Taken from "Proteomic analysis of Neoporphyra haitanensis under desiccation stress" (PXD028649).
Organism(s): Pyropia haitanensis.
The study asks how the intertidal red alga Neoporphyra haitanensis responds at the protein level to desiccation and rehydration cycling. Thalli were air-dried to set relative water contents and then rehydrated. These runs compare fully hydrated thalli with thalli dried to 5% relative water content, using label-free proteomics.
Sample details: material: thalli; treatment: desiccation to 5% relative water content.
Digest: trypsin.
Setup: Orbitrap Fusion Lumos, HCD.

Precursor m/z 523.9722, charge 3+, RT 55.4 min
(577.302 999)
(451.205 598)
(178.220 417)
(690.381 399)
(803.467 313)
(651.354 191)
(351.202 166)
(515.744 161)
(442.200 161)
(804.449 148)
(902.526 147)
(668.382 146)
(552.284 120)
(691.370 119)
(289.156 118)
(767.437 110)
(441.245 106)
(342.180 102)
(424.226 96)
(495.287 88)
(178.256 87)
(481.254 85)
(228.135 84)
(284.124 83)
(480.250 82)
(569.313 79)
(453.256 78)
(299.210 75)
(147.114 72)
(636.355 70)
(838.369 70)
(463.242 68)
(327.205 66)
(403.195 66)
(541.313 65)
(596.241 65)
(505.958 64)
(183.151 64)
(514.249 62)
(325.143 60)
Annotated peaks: 147.114 is y(1), 228.135 is b(3), 284.124 is internal-PEG, 289.156 is y(5)(2+), 327.205 is internal-LNV, 342.180 is b(4), 351.202 is y(3), 424.226 is b(5)-NH3, 441.245 is b(5), 480.250 is y(4), 541.313 is a(7), 552.284 is b(7)-NH3, 569.313 is b(7), 577.302 is y(5), 651.354 is b(8)-NH3, 668.382 is b(8), 690.381 is y(6), 767.437 is b(9), 803.467 is y(7), 902.526 is y(8)
Plausible peptides:
- GGLNVGAVVILPEGFK - 99%
Molecular formula: C73H120N18O20; Calculated mass: 1568.8926 Da; Precursor error: +1.4 ppm; Bond coverage: 11 of 15; Precursor neutral mass: 1568.895 Da; Stretches of unproven order: G1-L3, G6-A7, G14-F15